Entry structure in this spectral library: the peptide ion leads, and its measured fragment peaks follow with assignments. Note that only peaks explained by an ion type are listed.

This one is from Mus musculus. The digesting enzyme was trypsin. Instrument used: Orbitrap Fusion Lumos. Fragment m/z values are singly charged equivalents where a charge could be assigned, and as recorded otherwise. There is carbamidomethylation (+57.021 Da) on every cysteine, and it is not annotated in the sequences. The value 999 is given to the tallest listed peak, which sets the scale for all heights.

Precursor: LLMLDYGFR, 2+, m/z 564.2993
120.081   30 immonium F
136.076   50 immonium Y
199.180   387 a2
227.175   320 b2
279.097   35 internal DY
542.273   129 y4
657.300   235 y5
770.383   277 y6
901.422   999 y7
Estimated confidence: near certain, 98%

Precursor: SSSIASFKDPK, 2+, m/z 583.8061
120.080   18 immonium F
129.102   64 y1-18
130.086   10 y1-17
147.076   11 a2
147.113   56 y1
175.071   14 b2
226.154   71 y2-18
244.092   77 b3-18
244.165   725 y2
262.103   15 b3
357.176   33 b4-18
359.192   20 y3
478.229   33 internal SFKD
496.774   22 y9^2+
634.352   17 y5
721.387   87 y6
792.423   202 y7
905.428   34 b9-18
923.444   999 b9
992.535   39 y9
1166.598   346 p
Estimated confidence: near certain, 99%